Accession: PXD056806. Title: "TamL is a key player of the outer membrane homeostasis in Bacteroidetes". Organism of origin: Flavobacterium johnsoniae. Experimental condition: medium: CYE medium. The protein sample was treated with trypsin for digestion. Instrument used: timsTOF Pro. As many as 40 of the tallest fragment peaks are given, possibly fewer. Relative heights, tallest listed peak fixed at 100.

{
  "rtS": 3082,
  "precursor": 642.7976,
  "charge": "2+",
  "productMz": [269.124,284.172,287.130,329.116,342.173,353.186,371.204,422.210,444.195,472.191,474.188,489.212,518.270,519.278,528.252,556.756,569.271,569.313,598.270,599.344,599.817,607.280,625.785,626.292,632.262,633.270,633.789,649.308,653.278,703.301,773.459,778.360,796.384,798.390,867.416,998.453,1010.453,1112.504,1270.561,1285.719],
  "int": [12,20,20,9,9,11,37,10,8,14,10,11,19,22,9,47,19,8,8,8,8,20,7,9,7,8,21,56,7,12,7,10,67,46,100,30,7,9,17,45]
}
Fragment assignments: {"y2 +HK": 284.172, "y3 +S": 371.204, "y4 +F": 518.270, "y5 +M": 649.308, "y6 +F": 796.384, "y7 +A": 867.416, "y8 +M": 998.453, "y9 +N": 1112.504, "y9++": 556.756, "y10++ +T": 607.280, "b3 +ATN": 287.130, "b5 +MA": 489.212, "y6-H2O": 778.360, "y10-H2O++": 598.270, "b3-H2O": 269.124, "b5-NH3": 472.191, "parent-H2O++": 633.789}
Best hit: ATNMAFMFSHK [confident, 99%]
Modifications: none
Monoisotopic mass: 1283.5791 Da
Protein match: Hemoglobin (SAMN05444388_11389, A0A1M5UBQ5)
Location: 131-141
Taxon: Flavobacterium johnsoniae
Neutral mass: 1283.581 Da
Order taken from the database: H10-K11